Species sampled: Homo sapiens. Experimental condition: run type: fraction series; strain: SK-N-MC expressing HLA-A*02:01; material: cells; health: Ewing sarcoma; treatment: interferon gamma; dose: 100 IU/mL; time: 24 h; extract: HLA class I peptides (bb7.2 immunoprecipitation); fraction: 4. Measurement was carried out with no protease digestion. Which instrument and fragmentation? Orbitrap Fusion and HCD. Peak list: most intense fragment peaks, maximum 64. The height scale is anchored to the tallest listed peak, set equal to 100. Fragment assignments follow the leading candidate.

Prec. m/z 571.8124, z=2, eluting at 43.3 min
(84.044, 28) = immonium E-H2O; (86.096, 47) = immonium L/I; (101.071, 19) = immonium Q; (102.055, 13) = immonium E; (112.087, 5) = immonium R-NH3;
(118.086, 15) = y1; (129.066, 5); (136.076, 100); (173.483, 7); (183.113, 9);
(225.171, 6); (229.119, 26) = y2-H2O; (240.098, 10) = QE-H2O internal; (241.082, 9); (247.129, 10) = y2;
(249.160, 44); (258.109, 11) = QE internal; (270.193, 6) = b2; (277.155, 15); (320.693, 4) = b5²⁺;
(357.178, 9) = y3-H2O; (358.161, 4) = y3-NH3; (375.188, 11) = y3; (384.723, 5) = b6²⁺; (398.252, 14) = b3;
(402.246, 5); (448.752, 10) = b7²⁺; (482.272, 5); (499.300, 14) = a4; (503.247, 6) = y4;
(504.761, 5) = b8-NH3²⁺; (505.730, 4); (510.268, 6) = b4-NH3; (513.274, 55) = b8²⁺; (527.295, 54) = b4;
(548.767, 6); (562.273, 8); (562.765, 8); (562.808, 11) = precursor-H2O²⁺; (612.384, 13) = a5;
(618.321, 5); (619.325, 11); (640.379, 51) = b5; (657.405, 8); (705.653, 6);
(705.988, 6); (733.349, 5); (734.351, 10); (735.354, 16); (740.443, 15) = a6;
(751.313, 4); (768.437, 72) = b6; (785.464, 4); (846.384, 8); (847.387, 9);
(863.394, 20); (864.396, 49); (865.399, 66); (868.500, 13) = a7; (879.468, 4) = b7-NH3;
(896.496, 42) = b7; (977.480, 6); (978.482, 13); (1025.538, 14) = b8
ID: RIQELQQEV
Confidence in the match: 99%
Modifications: none; Elemental formula: C48H83N15O17; Calculated monoisotopic mass: 1141.6091 Da; Intensity explained: 56%; Bonds covered: 7 of 8; From protein: Centrosomal protein of 135 kDa (CEP135, Q66GS9); Protein positions: 205-213